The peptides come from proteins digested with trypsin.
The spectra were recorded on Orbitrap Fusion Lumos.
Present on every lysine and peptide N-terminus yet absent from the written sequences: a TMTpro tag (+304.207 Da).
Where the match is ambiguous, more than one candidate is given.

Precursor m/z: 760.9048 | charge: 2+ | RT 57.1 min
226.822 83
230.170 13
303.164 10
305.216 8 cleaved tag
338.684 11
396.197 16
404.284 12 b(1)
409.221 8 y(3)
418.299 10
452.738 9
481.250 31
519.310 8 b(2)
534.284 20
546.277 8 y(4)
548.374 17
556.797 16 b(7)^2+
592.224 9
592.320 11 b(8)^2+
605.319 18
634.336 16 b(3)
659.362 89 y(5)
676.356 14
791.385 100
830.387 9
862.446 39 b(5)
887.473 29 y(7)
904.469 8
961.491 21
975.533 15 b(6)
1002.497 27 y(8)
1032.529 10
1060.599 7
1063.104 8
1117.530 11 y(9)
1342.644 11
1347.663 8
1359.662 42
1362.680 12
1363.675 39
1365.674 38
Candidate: VDDLDIHAYR [99%]
Modifications: only the fixed ones
Calculated mass: 1519.7955 Da
Matched intensity: 34%
Bonds covered: 7 of 9
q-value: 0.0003
Observed mass: 1519.795 Da